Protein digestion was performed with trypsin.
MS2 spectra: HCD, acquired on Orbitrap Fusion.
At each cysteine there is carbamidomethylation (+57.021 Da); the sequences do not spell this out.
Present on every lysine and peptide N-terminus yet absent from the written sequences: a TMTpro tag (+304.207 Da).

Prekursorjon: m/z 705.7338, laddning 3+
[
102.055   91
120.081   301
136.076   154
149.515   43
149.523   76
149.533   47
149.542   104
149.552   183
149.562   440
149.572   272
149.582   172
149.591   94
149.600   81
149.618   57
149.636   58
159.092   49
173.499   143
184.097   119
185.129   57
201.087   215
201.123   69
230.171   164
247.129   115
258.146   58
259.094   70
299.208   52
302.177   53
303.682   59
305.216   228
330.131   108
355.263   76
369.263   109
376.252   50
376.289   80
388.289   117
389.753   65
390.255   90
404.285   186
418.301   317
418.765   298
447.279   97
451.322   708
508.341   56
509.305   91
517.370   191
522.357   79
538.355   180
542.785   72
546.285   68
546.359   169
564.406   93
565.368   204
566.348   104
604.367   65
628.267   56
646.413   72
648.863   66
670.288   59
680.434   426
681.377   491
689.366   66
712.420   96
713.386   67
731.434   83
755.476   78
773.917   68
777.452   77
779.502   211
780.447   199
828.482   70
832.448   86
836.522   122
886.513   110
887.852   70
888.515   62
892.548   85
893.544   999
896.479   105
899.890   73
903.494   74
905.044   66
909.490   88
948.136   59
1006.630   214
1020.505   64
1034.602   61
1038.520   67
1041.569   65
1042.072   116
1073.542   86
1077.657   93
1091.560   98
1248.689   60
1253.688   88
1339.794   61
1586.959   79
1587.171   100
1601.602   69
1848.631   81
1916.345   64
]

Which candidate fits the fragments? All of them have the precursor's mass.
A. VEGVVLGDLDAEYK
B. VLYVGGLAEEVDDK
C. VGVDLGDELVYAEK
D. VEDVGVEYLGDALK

The answer is VLYVGGLAEEVDDK, option B. Matched b and y ions by option: 2 for A, 13 for B, 2 for C and 4 for D.

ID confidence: 99%
Explained peaks: 102.055 is imm(E), 136.076 is imm(Y), 305.216 is cleaved tag, 330.131 is internal AEE, 376.289 is a1, 404.285 is b1, 451.322 is y1, 517.370 is b2, 546.285 is y7-H2O^2, 566.348 is y2, 680.434 is b3, 681.377 is y3, 779.502 is b4, 780.447 is y4, 836.522 is b5, 893.544 is b6, 909.490 is y5, 1006.630 is b7, 1077.657 is b8, 1091.560 is y7-H2O